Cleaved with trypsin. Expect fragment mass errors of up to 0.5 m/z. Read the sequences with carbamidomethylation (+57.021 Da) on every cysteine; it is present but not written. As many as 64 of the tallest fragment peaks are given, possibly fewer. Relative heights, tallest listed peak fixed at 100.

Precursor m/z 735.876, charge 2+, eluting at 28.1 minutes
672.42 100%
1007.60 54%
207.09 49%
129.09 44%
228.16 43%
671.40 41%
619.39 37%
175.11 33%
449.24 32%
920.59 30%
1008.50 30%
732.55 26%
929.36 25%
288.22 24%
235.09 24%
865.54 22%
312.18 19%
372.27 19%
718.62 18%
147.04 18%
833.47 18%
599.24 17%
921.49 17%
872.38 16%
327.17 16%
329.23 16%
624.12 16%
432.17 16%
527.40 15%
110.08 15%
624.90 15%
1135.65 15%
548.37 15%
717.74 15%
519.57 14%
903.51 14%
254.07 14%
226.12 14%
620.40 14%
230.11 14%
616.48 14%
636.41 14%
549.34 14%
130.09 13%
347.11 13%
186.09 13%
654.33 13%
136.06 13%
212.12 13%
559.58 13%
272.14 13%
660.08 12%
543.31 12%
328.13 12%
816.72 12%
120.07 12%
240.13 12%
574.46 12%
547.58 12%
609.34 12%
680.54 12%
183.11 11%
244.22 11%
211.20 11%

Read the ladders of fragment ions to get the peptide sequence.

The 2+ precursor at m/z 735.876 corresponds to a neutral mass of 1469.737 Da.

y ions, from the C-terminus, starting at water plus a proton (19.018):
y1 175.11: +156.09 = R
y2 312.18: +137.07 = H
y3 449.24: +137.06 = H
y4 548.37: +99.13 = V
y5 619.39: +71.02 = A
y6 732.55: +113.16 = L/I
y7 833.47: +100.92 = T
y8 920.59: +87.12 = S
y9 1007.60: +87.01 = S
y10 1135.65: +128.05 = K/Q
Step from the last y ion to MH+: 335.09 = an unassigned stretch

Result: (335.09 Da)(K/Q)SSTLAVHHR, incomplete where a mass is shown. Leu and Ile weigh the same, so both are written L.

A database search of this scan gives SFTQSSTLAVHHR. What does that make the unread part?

- SFT: calculated 335.148, observed 335.09
Peptide mass: 1469.738 Da (calculated).

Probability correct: 99%
Assignments:
110.08  H immonium
120.07  F immonium
175.11  y1
207.09  a2
235.09  b2
312.18  y2
432.17  y3-NH3
449.24  y3
548.37  y4
619.39  y5
620.40  y5 M+1
732.55  y6
833.47  y7
903.51  y8-NH3
920.59  y8
921.49  y8 M+1
1007.60  y9
1008.50  y9 M+1
1135.65  y10